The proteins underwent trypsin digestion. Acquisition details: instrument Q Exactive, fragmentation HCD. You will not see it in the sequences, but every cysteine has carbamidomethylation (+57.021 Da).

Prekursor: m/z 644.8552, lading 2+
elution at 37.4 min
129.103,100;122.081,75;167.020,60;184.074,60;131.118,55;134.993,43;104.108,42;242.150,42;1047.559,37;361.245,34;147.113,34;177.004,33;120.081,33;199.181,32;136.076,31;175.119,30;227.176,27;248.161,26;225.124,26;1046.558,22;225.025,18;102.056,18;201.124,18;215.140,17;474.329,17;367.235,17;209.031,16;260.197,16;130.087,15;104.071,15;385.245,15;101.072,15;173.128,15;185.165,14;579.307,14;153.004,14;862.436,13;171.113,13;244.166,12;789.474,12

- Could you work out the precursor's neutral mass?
  1287.696 Da, the result of (m/z minus 1.00728) times 2.

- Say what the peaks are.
  * 147.113 = y1
* 248.161 = y2
* 361.245 = y3
* 474.329 = y4
* 789.474 = y7
* 1047.559 = y9
* 242.150 = b2
* 129.103 = y1-H2O
* 130.087 = y1-NH3
* 579.307 = y10-H2O 2+
* 225.124 = b2-NH3
* 101.072 = Q immonium
* 102.056 = E immonium

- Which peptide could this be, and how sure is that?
    LQEESDLLITK (confident)

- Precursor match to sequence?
  Error +2.8 ppm vs. calculated m/z 644.8534.

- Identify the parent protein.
  Large ribosomal subunit protein mL38 (A0A1I8JQF6), residues 453 to 463; the same sequence is also encoded elsewhere (other genes: 3).

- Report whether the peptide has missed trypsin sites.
  None were missed.